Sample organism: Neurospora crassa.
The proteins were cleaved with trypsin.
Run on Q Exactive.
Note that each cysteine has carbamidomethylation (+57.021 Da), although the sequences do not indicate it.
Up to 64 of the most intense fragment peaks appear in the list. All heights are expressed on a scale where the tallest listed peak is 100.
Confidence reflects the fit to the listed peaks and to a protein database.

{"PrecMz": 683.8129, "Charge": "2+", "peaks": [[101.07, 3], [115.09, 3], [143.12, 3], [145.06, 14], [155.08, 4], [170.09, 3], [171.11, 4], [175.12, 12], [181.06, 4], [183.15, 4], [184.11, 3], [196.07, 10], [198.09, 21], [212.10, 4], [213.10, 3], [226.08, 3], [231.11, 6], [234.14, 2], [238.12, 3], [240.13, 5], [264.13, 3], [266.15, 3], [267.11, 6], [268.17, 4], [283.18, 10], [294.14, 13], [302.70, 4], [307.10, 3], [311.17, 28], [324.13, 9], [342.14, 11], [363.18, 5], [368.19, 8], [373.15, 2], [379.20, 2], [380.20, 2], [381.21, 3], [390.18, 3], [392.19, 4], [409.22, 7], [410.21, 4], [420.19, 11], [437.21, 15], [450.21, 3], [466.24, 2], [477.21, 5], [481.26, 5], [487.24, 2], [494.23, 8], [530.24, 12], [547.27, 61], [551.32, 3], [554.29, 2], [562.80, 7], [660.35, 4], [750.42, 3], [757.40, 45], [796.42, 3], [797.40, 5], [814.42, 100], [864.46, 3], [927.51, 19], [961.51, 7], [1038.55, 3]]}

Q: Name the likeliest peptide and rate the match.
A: GSS[Phospho]QLGPLPSGMR (prob. 99%)

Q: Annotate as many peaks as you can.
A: 814.42 -> y8 | 547.27 -> y5 | 757.40 -> y7 | 927.51 -> y9 | 145.06 -> b2 | 175.12 -> y1 | 530.24 -> y5-NH3 | 342.14 -> b4-H3PO4 | 562.80 -> y11-H3PO4 2+ | 363.18 -> y3 | 797.40 -> y8-NH3 | 268.17 -> internal-LGP | 171.11 -> internal-LG | 155.08 -> internal-GP | 660.35 -> y6 | 450.21 -> y4 | 1038.55 -> y10-NH3 | 101.07 -> Imm-Q | 143.12 -> internal-LG-CO | 796.42 -> y8-H2O | 379.20 -> y7 2+ | 373.15 -> internal-PSGM